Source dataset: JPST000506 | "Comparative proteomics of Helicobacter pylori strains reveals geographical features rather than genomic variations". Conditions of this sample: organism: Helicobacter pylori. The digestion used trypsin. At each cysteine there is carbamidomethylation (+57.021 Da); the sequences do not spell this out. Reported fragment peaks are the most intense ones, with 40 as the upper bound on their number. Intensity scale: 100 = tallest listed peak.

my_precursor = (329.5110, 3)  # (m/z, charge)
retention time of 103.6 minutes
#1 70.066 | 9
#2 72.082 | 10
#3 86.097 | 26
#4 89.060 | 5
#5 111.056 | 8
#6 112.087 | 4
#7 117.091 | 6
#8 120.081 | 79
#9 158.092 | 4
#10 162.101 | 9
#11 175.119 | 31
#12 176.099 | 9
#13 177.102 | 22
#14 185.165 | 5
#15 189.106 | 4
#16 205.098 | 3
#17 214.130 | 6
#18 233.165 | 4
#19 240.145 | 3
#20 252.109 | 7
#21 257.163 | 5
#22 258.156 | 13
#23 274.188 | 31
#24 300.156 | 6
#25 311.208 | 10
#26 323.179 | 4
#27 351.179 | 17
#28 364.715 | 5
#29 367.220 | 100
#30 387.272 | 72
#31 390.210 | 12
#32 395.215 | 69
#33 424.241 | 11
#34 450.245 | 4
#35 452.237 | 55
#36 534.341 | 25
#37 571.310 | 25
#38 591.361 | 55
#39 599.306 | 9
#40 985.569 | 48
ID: NHVVFGTGR (fairly confident)
Monoisotopic mass: 985.5094 Da | Precursor error: +1.8 ppm | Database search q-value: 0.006 | Precursor neutral mass: 985.511 Da
Ions assigned:
* 175.119 = y1
* 390.210 = y4
* 252.109 = b2
* 351.179 = b3
* 450.245 = b4
* 158.092 = y1-NH3
* 214.130 = y2-H2O
* 323.179 = a3
* 72.082 = imm(V)
* 112.087 = imm(R-NH3)
* 120.081 = imm(F)
Probable co-eluting peptide: RTHGFLVR/3 at m/z 329.19, with b2 258.156, y2 274.188, y3 387.272, b3 395.215, b4 452.237, y4 534.341, y5 591.361, b5 599.306